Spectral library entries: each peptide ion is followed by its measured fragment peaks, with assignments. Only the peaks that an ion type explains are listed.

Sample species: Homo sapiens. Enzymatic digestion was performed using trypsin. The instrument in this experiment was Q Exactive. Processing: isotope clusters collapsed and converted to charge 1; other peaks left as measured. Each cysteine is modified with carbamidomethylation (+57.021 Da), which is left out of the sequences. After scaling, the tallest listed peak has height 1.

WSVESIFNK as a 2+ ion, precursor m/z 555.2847
120.082, 0.36 (Imm-F);
129.103, 0.33 (y(1)-H2O);
130.087, 0.08 (y(1)-NH3);
147.114, 0.12 (y(1));
159.093, 1.00 (Imm-W);
159.112, 0.08 (internal SV-CO);
173.130, 0.06 (internal SI-CO);
187.109, 0.09 (internal SV);
201.125, 0.07 (internal SI);
229.120, 0.06 (internal VE);
244.131, 0.10 (y(2)-NH3);
246.126, 0.05 (a(2));
256.110, 0.09 (b(2)-H2O);
261.160, 0.61 (y(2));
262.121, 0.07 (internal FN);
274.120, 0.07 (b(2));
298.142, 0.07 (internal SVE-H2O);
312.157, 0.09 (internal ESI-H2O);
316.152, 0.09 (internal SVE);
330.168, 0.04 (internal ESI);
373.188, 0.03 (b(3));
391.201, 0.05 (y(3)-NH3);
403.183, 0.06 (internal SVES);
408.227, 0.31 (y(3));
521.313, 0.05 (y(4));
608.344, 0.11 (y(5));
719.375, 0.05 (y(6)-H2O);
737.389, 0.10 (y(6));
836.459, 0.07 (y(7));
923.491, 0.10 (y(8))
Confidence: 99%